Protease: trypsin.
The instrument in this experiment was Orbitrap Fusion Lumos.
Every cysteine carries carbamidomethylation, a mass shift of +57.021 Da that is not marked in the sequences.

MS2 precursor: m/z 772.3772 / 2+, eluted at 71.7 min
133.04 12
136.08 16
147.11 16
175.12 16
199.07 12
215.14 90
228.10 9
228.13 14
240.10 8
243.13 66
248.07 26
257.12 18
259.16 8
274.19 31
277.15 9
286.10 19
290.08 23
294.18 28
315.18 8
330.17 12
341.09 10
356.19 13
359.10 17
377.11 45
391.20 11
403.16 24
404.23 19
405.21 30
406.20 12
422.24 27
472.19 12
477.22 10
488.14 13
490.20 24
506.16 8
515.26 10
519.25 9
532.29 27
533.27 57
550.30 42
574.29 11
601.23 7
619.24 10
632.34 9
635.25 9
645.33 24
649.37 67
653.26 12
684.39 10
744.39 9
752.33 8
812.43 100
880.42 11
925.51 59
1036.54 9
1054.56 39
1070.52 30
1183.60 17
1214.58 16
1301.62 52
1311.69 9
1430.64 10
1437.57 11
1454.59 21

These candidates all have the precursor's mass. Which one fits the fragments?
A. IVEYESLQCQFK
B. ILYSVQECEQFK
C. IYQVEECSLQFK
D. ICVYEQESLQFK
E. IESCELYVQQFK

Option E, IESCELYVQQFK.

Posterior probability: 0.99
Labelled peaks:
  147.11 y_1+ +K
  294.18 y_2+ +F
  422.24 y_3+ +Q
  550.30 y_4+ +Q
  649.37 y_5+ +V
  812.43 y_6+ +Y
  925.51 y_7+ +L
  1054.56 y_8+ +E
  1214.58 y_9+ +C
  1301.62 y_10+ +S
  243.13 b_2+ +IE
  330.17 b_3+ +S
  490.20 b_4+ +C
  619.24 b_5+ +E
  277.15 y_2-NH3+
  404.23 y_3-H2O+
  405.21 y_3-NH3+
  532.29 y_4-H2O+
  533.27 y_4-NH3+
  632.34 y_5-NH3+
  1036.54 y_8-H2O+
  472.19 b_4-H2O+
  601.23 b_5-H2O+
  215.14 a_2+
  228.13 int VQ
  248.07 int SC
  257.12 int QQ
  290.08 int CE
  356.19 int VQQ
  359.10 int ESC-H2O
  377.11 int ESC
  391.20 int YVQ
  403.16 int CEL
  506.16 int ESCE
  133.04 imm C(cam)
  136.08 imm Y